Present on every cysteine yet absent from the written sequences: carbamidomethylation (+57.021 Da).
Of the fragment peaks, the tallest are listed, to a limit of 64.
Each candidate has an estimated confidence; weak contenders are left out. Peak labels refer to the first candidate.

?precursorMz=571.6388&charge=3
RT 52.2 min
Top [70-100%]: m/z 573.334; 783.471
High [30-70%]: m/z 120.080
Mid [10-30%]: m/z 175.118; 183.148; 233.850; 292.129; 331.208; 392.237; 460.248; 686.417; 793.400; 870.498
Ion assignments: 120.080 -> imm(F), 175.118 -> y1+, 292.129 -> b2+, 331.208 -> y3+, 392.237 -> y7++, 460.248 -> y4+, 573.334 -> y5+, 686.417 -> y6+, 783.471 -> y7+, 870.498 -> y8+
Call: YQQYFLSPILEGVR
Probability: 99%
Formula: C81H121N19O22; Matched intensity: 86%; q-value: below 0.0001; Measured neutral mass: 1711.895 Da; Residues whose order the peaks leave open: Y1-Q2, Q3-L6, G12-V13

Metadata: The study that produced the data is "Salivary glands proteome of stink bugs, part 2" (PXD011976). The sample material stems from Nezara viridula. Recorded for this sample: material: salivary glands; sex and stage: mature female; extract: soluble protein extract, trypsin digest. Proteolysis: trypsin. The instrument used was Q Exactive Plus.